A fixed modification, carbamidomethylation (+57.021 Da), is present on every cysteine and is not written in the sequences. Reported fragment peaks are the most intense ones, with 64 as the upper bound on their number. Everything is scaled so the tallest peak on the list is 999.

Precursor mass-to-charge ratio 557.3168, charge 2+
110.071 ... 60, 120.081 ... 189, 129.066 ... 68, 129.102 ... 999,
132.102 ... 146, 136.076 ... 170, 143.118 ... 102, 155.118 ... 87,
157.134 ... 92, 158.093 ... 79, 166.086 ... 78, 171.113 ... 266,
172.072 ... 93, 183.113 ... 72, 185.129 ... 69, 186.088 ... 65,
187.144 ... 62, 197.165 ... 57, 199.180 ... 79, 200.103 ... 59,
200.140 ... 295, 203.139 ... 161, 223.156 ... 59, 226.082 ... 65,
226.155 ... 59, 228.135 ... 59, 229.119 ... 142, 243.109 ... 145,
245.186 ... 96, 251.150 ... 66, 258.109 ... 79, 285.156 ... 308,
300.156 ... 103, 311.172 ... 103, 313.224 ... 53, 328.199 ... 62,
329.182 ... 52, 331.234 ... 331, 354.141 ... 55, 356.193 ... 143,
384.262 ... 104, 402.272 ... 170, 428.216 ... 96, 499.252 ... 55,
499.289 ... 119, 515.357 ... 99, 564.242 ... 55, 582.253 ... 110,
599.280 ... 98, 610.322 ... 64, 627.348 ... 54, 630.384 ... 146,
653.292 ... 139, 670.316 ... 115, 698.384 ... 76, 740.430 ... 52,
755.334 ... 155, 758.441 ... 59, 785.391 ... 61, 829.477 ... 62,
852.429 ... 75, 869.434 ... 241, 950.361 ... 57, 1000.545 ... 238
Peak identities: {"y1+": 132.102, "y2+": 203.139, "y3+": 331.234, "y4+": 402.272, "y5+": 515.357, "y6+": 630.384, "y7+": 758.441, "y8+": 829.477, "y10+": 1000.545, "b2+": 171.113, "b3+": 285.156, "b4+": 356.193, "b6+": 599.280, "y2-H2O+": 185.129, "y3-H2O+": 313.224, "y4-H2O+": 384.262, "y7-H2O+": 740.430, "b6-NH3+": 582.253, "a2+": 143.118, "a4+": 328.199, "int(GNA)": 243.109, "int(DLA)": 300.156, "int(AQDL)": 428.216}
Top hit: IGNAQDLAKAL
Estimated probability: 0.99
Elemental formula: C48H84N14O16
Precursor error: +0.1 ppm
Bond coverage: 10 of 10
Protein: K Homology domain-containing protein (vgln-1, Q17832)
Protein positions: 328-338
Taxon: Caenorhabditis elegans
Residues the ladder does not order: none

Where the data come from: The origin of the sample is Caenorhabditis elegans. Experimental condition: strain: syp-4::ha(ie29); gfp::cosa-1(meIs8); genotype: HA-tagged SYP-4, GFP-tagged COSA-1; material: meiotic nuclei from germline; time: young adult (48 hours after L1); medium: peptone-enriched nematode growth medium with E. coli OP50; treatment: bait: anti-HA antibody (SYP-4::HA); extract: anti-HA immunoprecipitation, in-gel digestion. Enzyme: chymotrypsin.